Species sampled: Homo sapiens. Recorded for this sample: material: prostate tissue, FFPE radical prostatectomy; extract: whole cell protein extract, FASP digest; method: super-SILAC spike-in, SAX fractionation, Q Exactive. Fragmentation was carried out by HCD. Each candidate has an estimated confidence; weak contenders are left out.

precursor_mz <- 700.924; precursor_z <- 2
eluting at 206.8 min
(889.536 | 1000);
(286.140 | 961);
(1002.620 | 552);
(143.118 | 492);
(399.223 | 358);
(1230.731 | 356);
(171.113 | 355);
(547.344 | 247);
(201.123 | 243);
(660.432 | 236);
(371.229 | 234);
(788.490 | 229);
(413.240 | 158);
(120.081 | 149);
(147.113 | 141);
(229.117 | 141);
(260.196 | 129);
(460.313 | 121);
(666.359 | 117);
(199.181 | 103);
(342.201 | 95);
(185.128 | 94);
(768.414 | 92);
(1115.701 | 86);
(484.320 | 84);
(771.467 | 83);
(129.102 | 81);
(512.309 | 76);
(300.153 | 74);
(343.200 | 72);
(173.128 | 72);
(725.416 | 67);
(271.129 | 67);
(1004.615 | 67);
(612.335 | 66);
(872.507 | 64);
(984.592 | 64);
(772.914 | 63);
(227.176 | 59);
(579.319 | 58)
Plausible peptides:
- AVDLLTQLSSILK, probability 0.99
PTMs: none; Molecular formula: C63H113N15O20; Matched intensity: 84%; Bond coverage: 10 of 12; Source protein: HEAT repeat-containing protein 5A (HEATR5A, Q86XA9); Residues: 642-654; Precursor neutral mass: 1399.833 Da; Residues whose order the peaks leave open: A1-V2, S10-I11
Identified fragments:
  129.10 y1-H2O
  143.12 a2
  147.11 y1
  171.11 b2
  173.13 internal LS-CO
  199.18 internal LL-CO
  201.12 internal LS
  227.18 internal LL
  229.12 internal DL
  260.20 y2
  286.14 b3
  342.20 internal DLL
  343.20 internal LTQ
  371.23 a4
  399.22 b4
  460.31 y4
  512.31 b5
  547.34 y5
  660.43 y6
  771.47 y7-NH3
  788.49 y7
  872.51 y8-NH3
  889.54 y8
  1002.62 y9
  1115.70 y10
  1230.73 y11